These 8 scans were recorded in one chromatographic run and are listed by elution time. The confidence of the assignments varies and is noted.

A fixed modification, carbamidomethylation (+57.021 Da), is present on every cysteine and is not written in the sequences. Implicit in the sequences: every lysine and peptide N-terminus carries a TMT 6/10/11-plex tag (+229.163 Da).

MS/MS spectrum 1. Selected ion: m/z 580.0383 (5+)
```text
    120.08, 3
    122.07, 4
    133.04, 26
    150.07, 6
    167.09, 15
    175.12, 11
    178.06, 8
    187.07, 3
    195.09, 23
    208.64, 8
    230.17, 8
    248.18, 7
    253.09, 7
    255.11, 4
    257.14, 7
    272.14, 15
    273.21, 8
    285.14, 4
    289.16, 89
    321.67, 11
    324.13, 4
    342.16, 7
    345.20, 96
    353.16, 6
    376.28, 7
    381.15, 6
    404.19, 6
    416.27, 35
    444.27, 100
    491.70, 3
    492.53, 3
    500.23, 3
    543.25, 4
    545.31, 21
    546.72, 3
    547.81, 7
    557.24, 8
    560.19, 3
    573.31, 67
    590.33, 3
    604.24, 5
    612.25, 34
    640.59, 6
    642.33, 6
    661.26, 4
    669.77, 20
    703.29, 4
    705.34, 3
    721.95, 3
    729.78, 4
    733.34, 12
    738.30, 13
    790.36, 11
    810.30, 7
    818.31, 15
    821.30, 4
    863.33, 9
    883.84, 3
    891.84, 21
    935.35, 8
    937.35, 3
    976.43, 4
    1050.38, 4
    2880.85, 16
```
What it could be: {"DVECGEGHFCHDNQTCCRDNR selected as M+1": "99%"}
Theoretical neutral mass: 2894.1540 Da
Protein's organism: Homo sapiens
Assigned peaks: y1+ 175.12 | y2+ 289.16 | y3+ 404.19 | y9++ 612.25 | y10++ 669.77 | y11++ 738.30 | y11+++ 492.53 | y12++ 818.31 | y13++ 891.84 | y14+++ 640.59 | b1+ 345.20 | b2+ 444.27 | b3+ 573.31 | b4+ 733.34 | b5+ 790.36 | b7+ 976.43 | b8++ 557.24 | y2-NH3+ 272.14 | y5-NH3+ 703.29 | y6-NH3+ 863.33 | y8-NH3++ 546.72 | y10-NH3++ 661.26 | y11-NH3++ 729.78 | a2+ 416.27 | a3+ 545.31 | a4+ 705.34 | internal-GH-CO 167.09 | internal-GE 187.07 | internal-GH 195.09 | internal-HD 253.09 | internal-HF-CO 257.14 | internal-HF 285.14 | internal-EGH 324.13 | internal-GHF 342.16 | internal-GEGH 381.15 | internal-FCHD 560.19 | imm(F) 120.08 | imm(C(cam)) 133.04 | whole tag 230.17

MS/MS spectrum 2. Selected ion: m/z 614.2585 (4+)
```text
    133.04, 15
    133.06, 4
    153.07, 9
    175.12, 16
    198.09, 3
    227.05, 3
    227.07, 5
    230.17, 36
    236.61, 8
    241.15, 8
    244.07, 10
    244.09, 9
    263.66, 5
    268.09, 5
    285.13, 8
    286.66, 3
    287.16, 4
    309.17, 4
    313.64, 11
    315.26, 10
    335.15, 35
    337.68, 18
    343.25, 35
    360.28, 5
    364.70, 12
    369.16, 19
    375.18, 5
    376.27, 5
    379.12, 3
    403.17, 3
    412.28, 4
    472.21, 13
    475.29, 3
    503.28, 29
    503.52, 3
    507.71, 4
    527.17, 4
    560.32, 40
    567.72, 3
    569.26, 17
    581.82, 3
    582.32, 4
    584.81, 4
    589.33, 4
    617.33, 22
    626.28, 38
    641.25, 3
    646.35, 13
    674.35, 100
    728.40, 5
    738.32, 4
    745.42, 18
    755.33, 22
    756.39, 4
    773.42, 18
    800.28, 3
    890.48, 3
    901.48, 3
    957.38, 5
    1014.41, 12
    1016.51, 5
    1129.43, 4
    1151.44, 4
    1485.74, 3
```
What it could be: {"LCNGVQDCM[Oxidation]DGSDEGPHCR selected as M+2": "99%"}
Theoretical neutral mass: 2450.9875 Da
Protein's organism: Homo sapiens
Assigned peaks: y1+ 175.12 | y2+ 335.15 | y3+ 472.21 | y3++ 236.61 | y4+ 569.26 | y4++ 285.13 | y5+ 626.28 | y5++ 313.64 | y6+ 755.33 | y8+ 957.38 | y9+ 1014.41 | y9++ 507.71 | y10+ 1129.43 | b1+ 343.25 | b2+ 503.28 | b3+ 617.33 | b4+ 674.35 | b5+ 773.42 | b6+ 901.48 | b7+ 1016.51 | y6-H2O++ 369.16 | b5-NH3+ 756.39 | a1+ 315.26 | a2+ 475.29 | a3+ 589.33 | a4+ 646.35 | a5+ 745.42 | internal-QD 244.09 | imm(C(cam)) 133.04 | whole tag 230.17

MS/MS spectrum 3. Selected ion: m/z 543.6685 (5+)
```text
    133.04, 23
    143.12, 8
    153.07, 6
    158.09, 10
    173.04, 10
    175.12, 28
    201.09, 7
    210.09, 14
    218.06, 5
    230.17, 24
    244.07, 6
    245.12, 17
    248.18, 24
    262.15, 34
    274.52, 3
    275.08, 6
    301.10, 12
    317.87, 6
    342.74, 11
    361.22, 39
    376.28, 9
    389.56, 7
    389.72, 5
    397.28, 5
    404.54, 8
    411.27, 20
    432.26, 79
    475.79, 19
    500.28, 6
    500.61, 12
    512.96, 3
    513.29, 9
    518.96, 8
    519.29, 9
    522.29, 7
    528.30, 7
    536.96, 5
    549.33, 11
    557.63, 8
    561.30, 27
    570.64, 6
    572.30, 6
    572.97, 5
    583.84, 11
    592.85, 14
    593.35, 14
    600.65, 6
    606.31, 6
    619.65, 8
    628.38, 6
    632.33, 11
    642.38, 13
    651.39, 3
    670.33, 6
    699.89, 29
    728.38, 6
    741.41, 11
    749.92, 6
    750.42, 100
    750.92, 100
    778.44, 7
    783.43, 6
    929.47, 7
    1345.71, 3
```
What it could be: {"PKHEFSVDM[Oxidation]TCGGCAEAVSR selected as M+2": "99%"}
Theoretical neutral mass: 2711.2871 Da
Protein's organism: Homo sapiens
Assigned peaks: y1+ 175.12 | y2+ 262.15 | y3+ 361.22 | y4+ 432.26 | y5+ 561.30 | y6+ 632.33 | b2++ 342.74 | b3++ 411.27 | b3+++ 274.52 | b4++ 475.79 | b5++ 549.33 | b6++ 592.85 | b7++ 642.38 | b8++ 699.89 | y1-NH3+ 158.09 | y2-NH3+ 245.12 | b6-H2O++ 583.84 | internal-CGG 275.08 | imm(C(cam)) 133.04 | whole tag 230.17 | b6++ isotope 593.35

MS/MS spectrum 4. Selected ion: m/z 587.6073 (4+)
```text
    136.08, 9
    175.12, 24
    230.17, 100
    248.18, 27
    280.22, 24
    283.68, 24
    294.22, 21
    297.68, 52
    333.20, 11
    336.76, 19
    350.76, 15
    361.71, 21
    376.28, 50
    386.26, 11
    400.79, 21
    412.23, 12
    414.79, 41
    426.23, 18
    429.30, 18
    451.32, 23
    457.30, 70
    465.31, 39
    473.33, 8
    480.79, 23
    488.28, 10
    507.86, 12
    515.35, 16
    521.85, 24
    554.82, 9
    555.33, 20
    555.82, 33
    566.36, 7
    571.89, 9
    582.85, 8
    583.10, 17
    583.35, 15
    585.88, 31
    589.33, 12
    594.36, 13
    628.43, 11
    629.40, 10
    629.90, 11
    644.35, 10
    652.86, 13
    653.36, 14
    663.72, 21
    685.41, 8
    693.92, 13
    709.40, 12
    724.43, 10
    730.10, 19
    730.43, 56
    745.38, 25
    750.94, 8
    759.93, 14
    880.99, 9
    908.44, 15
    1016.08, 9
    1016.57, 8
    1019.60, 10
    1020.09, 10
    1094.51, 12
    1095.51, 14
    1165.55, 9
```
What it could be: {"KLQTLQSENSNLRK selected as M+1": "99%"}
Theoretical neutral mass: 2345.3999 Da
Protein's organism: Homo sapiens
Assigned peaks: y1+ 376.28 | y6++ 480.79 | y9++ 652.86 | y10++ 709.40 | y11++ 759.93 | b1++ 294.22 | b2++ 350.76 | b3++ 414.79 | b4++ 465.31 | b5++ 521.85 | b6++ 585.88 | b7++ 629.40 | b8++ 693.92 | b9++ 750.94 | y2-NH3+ 515.35 | y3-NH3+ 628.43 | y9-NH3++ 644.35 | prec-H2O++++ 582.85 | prec-NH3++++ 583.10 | whole tag 230.17 | prec-NH3++++ isotope 583.35 | b7++ isotope 629.90 | y9++ isotope 653.36

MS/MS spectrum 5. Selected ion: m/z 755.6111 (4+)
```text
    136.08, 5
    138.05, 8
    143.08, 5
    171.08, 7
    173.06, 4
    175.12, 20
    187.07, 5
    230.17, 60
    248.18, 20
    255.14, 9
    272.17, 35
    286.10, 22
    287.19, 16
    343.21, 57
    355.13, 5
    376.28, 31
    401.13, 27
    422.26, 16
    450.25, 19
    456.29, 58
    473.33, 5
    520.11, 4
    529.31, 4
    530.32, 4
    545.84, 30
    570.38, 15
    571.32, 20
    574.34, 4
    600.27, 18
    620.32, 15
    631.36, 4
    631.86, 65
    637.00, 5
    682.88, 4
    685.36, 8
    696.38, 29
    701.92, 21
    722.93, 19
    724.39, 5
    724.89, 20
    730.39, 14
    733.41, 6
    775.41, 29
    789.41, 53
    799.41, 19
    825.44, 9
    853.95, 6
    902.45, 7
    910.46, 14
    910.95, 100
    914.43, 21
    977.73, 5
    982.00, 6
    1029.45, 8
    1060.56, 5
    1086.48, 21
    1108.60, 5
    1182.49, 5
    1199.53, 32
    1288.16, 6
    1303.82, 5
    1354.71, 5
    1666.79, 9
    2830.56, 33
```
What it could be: {"GYP[Oxidation]GLKGDEGEAGDP[Oxidation]GDDNNDIAPR": "75%"}
Assigned peaks: y1+ 175.12 | y2+ 272.17 | y3+ 343.21 | y4+ 456.29 | y5+ 571.32 | y6+ 685.36 | y7+ 799.41 | y8+ 914.43 | y9+ 1029.45 | y10+ 1086.48 | y11+ 1199.53 | y11++ 600.27 | b1+ 287.19 | b2+ 450.25 | b4+ 620.32 | b5+ 733.41 | b6++ 545.84 | b7++ 574.34 | b8++ 631.86 | b9++ 696.38 | b10++ 724.89 | b11++ 789.41 | b14++ 910.95 | y2-NH3+ 255.14 | b14-NH3++ 902.45 | a2+ 422.26 | internal-P[Oxidation]G-CO 143.08 | internal-P[Oxidation]G 171.08 | internal-GD 173.06 | internal-EG 187.07 | internal-GDP[Oxidation] 286.10 | internal-DP[Oxidation]GD 401.13 | internal-KGD 530.32 | imm(Y) 136.08 | whole tag 230.17

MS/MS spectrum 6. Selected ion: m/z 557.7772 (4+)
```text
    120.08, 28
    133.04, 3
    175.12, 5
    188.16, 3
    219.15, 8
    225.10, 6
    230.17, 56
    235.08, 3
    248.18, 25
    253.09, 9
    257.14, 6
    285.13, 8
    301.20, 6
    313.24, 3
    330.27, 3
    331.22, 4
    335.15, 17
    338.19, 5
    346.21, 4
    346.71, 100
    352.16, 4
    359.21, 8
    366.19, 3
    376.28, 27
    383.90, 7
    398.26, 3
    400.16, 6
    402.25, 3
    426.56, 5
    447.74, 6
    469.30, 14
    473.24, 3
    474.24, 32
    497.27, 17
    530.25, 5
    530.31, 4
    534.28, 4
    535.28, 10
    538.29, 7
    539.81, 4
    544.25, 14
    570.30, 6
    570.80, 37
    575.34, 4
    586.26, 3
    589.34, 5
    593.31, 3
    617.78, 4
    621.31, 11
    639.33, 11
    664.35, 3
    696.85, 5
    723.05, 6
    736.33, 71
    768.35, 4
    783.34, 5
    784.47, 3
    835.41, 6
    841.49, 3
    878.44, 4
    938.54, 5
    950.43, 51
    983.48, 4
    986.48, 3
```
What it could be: {"EDFDVDHFVSDCRK selected as M+1": "99%"}
Theoretical neutral mass: 2226.0781 Da
Protein's organism: Homo sapiens
Assigned peaks: y1+ 376.28 | y3++ 346.71 | y5++ 447.74 | y6++ 497.27 | y7++ 570.80 | y8++ 639.33 | y8+++ 426.56 | y9++ 696.85 | b1+ 359.21 | b2+ 474.24 | b3+ 621.31 | b4+ 736.33 | b5+ 835.41 | b6+ 950.43 | b7++ 544.25 | b8++ 617.78 | b11++ 768.35 | y3-NH3++ 338.19 | a1+ 331.22 | a3+ 593.31 | internal-DH-CO 225.10 | internal-DH 253.09 | internal-HF-CO 257.14 | internal-HF 285.13 | internal-VDH 352.16 | internal-DHF 400.16 | imm(F) 120.08 | imm(C(cam)) 133.04 | whole tag 230.17

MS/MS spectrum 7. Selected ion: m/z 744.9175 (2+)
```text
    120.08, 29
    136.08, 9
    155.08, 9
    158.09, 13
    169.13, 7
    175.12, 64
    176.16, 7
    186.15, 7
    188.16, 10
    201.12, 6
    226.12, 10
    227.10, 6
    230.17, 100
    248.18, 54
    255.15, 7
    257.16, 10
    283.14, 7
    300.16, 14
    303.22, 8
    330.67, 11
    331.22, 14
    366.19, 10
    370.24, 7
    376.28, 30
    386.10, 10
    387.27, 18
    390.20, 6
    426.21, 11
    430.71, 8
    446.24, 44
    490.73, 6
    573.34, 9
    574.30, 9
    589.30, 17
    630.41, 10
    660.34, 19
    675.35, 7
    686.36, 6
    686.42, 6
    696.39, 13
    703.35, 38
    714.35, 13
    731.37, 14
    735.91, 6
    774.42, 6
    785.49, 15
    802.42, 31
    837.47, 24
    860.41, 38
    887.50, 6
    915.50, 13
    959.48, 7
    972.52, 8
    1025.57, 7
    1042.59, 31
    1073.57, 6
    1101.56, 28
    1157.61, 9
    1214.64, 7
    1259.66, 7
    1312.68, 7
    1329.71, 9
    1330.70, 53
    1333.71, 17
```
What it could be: {"TDQEVLGELVR selected as M+1": "99%"}
Theoretical neutral mass: 1486.8194 Da
Protein's organism: Homo sapiens
Assigned peaks: y1+ 175.12 | y3+ 387.27 | y5+ 573.34 | y6+ 686.42 | y7+ 785.49 | y9+ 1042.59 | y10+ 1157.61 | b1+ 331.22 | b2+ 446.24 | b3+ 574.30 | b4+ 703.35 | b5+ 802.42 | b6+ 915.50 | b7+ 972.52 | b8+ 1101.56 | b9+ 1214.64 | y1-NH3+ 158.09 | y2-NH3+ 257.16 | y3-NH3+ 370.24 | y9-NH3+ 1025.57 | a1+ 303.22 | a4+ 675.35 | a5+ 774.42 | a6+ 887.50 | a8+ 1073.57 | internal-LGE 300.16 | whole tag 230.17

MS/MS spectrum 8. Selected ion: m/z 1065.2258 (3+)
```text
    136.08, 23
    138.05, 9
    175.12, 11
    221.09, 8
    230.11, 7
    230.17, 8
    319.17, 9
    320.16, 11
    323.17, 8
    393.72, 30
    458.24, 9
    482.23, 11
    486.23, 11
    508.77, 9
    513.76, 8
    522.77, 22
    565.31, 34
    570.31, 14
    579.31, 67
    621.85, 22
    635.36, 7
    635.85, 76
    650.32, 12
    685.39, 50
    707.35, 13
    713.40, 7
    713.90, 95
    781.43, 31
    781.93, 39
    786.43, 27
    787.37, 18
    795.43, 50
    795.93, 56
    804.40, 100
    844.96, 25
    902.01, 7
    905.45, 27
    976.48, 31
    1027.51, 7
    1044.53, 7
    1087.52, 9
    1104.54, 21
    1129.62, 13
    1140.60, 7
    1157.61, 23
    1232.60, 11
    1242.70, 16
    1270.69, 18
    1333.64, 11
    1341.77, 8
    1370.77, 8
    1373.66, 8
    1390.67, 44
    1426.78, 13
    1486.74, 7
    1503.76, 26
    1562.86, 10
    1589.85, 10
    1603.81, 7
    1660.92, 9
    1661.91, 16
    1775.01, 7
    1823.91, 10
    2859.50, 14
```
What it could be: {"GERVDGNSLIVGYVIGTQQATPGPAYSGR selected as M+2": "99%"}
Theoretical neutral mass: 3190.6574 Da
Protein's organism: Homo sapiens
Assigned peaks: y1+ 175.12 | y3+ 319.17 | y4+ 482.23 | y6+ 650.32 | y7+ 707.35 | y8+ 804.40 | y9+ 905.45 | y10+ 976.48 | y11+ 1104.54 | y12+ 1232.60 | y13+ 1333.64 | y14+ 1390.67 | y15+ 1503.76 | b5+ 786.43 | b5++ 393.72 | b8+ 1044.53 | b8++ 522.77 | b9+ 1157.61 | b9++ 579.31 | b10+ 1270.69 | b10++ 635.85 | b11++ 685.39 | b12+ 1426.78 | b12++ 713.90 | b13+ 1589.85 | b13++ 795.43 | b14++ 844.96 | y8-NH3+ 787.37 | y11-NH3+ 1087.52 | y15-NH3+ 1486.74 | b8-NH3+ 1027.51 | b8-H2O++ 513.76 | b9-H2O++ 570.31 | a9+ 1129.62 | a10+ 1242.70 | internal-GY 221.09 | internal-TQ 230.11 | internal-VGY 320.16 | internal-PGPA 323.17 | internal-PGPAY 486.23 | imm(Y) 136.08 | whole tag 230.17 | b13++ isotope 795.93

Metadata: The sample derives from Homo sapiens. The sample: material: lung tissue; clinical group: never-smoker lung adenocarcinoma without EGFR or ALK alteration; extract: tryptic peptides, high-pH reversed-phase fraction, global proteome; fraction: 22. Peptides were produced with trypsin as the protease. Fragment spectra were generated by HCD and measured on Q Exactive.